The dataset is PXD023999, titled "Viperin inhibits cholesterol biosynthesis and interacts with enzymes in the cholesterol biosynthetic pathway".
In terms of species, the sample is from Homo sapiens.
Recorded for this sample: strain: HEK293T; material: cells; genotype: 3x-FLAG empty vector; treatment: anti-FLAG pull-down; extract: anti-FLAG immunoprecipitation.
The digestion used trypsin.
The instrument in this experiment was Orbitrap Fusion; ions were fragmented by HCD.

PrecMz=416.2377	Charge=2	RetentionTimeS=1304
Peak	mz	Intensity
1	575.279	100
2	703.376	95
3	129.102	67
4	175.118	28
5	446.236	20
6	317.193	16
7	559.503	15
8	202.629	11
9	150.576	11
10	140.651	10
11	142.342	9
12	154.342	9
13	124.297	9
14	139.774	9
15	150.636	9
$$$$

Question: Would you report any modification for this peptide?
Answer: No, nothing to report.

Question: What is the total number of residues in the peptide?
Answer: Its length is 7 residues.

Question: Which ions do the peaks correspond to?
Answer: 575.279: y5 | 703.376: y6 | 175.118: y1 | 446.236: y4 | 317.193: y3

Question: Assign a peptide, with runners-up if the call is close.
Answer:
#1 KKEEAAR [secure, 99%]

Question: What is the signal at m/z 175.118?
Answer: m/z: 175.118 | Ion: y1 | Description: the last residue (R), charge 1+

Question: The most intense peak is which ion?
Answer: The ion y5 accounts for m/z 575.279: the last 5 residues (EEAAR), charge 1+.

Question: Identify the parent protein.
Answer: Cysteine--tRNA ligase, cytoplasmic (CARS1, P49589), residues 664 to 670.

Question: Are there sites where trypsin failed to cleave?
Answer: After K1 and K2; 2 in total.